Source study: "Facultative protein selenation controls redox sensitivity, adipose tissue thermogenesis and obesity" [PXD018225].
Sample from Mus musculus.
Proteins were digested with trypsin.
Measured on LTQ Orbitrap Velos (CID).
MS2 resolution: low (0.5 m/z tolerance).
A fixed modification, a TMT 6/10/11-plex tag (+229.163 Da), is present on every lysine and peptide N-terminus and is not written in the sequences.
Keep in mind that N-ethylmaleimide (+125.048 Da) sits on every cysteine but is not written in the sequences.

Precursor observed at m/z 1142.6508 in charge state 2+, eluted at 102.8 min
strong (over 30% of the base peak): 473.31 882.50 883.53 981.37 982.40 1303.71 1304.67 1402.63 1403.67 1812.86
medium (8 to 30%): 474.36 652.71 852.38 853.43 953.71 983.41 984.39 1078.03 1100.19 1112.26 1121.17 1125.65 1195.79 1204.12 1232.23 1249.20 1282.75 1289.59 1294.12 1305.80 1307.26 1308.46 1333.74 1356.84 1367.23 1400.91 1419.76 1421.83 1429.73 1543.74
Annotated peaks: 473.31 is y2; 474.36 is y2 isotope; 852.38 is b6; 882.50 is y6; 981.37 is b7; 982.40 is b7 isotope; 1289.59 is b10; 1303.71 is y10; 1304.67 is y10 isotope; 1402.63 is b11; 1403.67 is b11 isotope
First choice: SMFGSLEPPNIPQALPK
Chance of being right: 90%
Also possible: none close
Chemical formula: C99[13C]8H172N22[15N]2O28S
Mass error: +7.3 ppm
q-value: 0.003
Protein: Phosphoinositide 3-kinase regulatory subunit 4 (Pik3r4, Q8VD65)
Protein positions: 861-877
Protein's organism: Mus musculus
Precursor neutral mass: 2283.287 Da
Order not fixed by the main ion series: S1-L6, P8-N10, P12-L15, P16-K17